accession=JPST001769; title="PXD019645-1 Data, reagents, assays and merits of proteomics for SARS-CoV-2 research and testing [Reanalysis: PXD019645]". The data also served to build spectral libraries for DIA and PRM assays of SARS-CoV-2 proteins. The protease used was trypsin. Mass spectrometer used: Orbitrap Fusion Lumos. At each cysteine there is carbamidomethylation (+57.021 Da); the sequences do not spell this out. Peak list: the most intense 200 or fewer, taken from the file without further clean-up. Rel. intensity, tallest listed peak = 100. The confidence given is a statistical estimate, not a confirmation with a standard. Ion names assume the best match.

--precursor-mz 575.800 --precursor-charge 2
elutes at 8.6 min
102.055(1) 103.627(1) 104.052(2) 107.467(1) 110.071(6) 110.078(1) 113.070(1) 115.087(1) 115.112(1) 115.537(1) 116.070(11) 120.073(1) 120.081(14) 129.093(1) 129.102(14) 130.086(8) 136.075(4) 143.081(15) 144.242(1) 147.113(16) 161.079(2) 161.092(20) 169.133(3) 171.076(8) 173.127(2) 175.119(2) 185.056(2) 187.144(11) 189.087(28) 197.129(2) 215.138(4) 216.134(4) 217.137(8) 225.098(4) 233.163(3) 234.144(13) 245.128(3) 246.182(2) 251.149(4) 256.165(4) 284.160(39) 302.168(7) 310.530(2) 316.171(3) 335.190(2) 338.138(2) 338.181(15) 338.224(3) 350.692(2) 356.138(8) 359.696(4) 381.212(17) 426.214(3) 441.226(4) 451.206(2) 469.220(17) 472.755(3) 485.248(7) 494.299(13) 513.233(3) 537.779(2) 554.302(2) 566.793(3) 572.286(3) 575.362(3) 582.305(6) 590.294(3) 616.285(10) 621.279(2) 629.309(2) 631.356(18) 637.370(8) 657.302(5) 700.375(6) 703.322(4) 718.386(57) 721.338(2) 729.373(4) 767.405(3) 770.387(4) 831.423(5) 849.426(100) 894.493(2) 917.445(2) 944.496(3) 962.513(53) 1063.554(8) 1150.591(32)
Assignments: 147.113 is y1 +K, 234.144 is y2 +S, 381.212 is y3 +F, 494.299 is y4 +L, 631.356 is y5 +H, 718.386 is y6 +S, 359.696 is y6++, 849.426 is y7 +M, 962.513 is y8 +I, 1063.554 is y9 +T, 189.087 is b2 +ST, 302.168 is b3 +I, 657.302 is b6 +MSH, 770.387 is b7 +L, 917.445 is b8 +F, 129.102 is y1-H2O, 130.086 is y1-NH3, 216.134 is y2-H2O, 700.375 is y6-H2O, 350.692 is y6-H2O++, 831.423 is y7-H2O, 944.496 is y8-H2O, 472.755 is y8-H2O++, 171.076 is b2-H2O, 284.160 is b3-H2O, 161.092 is a2, 629.309 is a6, 566.793 is precursor-H2O++, 1150.591 is precursor, 187.144 is internal-TI-CO, 197.129 is internal-TI-H2O, 215.138 is internal-TI, 225.098 is internal-SH, 251.149 is internal-HL, 338.181 is internal-SHL, 356.138 is internal-MSH, 469.220 is internal-IMSH, 485.248 is internal-SHLF, 104.052 is imm M, 110.071 is imm H, 120.081 is imm F
Peptide matches: {"STIMSHLFSK": "99%"}
PTMs: none; Theoretical neutral mass: 1149.5852 Da; Share of listed intensity explained: 79%; Backbone bonds with an ion: 9 of 9; Observed mass: 1149.585 Da; Order taken from the database: none